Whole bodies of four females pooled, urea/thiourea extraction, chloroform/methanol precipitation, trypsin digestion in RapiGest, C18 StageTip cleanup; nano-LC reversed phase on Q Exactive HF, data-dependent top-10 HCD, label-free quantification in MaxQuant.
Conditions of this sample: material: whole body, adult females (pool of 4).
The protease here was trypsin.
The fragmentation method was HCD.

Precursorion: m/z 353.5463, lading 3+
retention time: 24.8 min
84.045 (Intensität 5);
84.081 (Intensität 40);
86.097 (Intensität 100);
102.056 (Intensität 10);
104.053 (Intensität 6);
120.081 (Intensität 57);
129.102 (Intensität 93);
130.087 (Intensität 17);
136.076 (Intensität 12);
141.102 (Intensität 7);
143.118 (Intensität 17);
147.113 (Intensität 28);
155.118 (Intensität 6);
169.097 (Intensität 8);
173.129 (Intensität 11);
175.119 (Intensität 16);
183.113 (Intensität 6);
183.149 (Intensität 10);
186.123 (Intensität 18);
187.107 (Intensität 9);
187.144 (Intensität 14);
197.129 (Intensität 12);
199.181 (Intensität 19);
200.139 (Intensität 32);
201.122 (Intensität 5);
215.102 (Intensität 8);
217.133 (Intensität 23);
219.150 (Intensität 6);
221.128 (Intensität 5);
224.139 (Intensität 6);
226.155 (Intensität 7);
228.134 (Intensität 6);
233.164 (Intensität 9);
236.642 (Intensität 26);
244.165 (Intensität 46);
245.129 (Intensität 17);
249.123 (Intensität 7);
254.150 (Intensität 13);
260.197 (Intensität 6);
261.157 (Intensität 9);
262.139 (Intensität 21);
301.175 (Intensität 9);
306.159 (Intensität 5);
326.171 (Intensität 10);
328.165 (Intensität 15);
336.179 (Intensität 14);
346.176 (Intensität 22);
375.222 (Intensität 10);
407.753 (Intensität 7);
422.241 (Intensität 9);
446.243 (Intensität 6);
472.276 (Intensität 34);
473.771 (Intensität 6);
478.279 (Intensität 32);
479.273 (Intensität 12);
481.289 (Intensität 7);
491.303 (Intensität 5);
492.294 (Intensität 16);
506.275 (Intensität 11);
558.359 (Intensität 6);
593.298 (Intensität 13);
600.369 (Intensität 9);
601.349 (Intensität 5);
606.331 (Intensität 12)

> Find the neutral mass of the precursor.
Result 1057.617 Da; calc: (m/z − 1.00728) × 3.

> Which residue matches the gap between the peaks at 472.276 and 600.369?
Between the peaks lies a gap of 128.093, matching lysine (K), for which the residue mass is 128.095.

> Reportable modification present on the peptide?
Modifications to report: none.

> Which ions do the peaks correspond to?
y1 at 147.113, y2 at 262.139, y3 at 375.222, y4 at 472.276, y4++ at 236.642, y5 at 600.369, y7++ at 407.753, y8++ at 481.289, b2 at 245.129, b3 at 346.176, y1-H2O at 129.102, y1-NH3 at 130.087, b3-H2O at 328.165, a2 at 217.133, int PID at 326.171, immonium K-NH3 at 84.081, immonium L/I at 86.097, immonium F at 120.081

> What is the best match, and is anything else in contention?
1. PFTIKPIDK - almost certain, 99%

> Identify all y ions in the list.
y1, y2, y3, y4, y5, y7 and y8.